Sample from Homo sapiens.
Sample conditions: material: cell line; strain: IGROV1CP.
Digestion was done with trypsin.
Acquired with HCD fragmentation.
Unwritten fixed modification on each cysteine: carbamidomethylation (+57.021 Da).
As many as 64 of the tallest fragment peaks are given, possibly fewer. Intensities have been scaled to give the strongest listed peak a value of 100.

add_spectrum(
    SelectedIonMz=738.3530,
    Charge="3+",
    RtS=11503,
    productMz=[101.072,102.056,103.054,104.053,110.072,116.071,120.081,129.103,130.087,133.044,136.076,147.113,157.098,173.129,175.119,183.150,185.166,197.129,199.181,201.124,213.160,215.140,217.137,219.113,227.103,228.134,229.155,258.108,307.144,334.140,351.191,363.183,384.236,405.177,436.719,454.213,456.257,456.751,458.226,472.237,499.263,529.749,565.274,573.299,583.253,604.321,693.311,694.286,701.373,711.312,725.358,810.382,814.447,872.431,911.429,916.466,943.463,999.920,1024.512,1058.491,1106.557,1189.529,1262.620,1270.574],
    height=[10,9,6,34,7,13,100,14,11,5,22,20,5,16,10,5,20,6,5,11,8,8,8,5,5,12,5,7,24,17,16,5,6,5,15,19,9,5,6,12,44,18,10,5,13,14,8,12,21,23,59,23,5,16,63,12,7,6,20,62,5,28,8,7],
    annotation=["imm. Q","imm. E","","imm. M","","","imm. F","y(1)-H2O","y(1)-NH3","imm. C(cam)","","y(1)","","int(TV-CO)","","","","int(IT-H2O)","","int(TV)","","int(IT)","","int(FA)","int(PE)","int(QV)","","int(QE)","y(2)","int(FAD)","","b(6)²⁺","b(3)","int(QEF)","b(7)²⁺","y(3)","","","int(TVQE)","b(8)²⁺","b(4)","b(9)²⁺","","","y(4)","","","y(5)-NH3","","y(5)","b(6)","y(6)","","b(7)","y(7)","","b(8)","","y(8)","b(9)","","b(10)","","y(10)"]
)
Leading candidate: RQVDPEFADMITVQEFCK
Match confidence: 0.99
Mods: only the fixed ones | Molecular formula: C96H149N25O31S2 | Explained intensity: 77% | Cleavages seen: 14 of 17 | Protein match: Kinesin-like protein KIF23 (KIF23, Q02241) | Protein positions: 189-206 | Taxon: Homo sapiens | Neutral mass: 2212.037 Da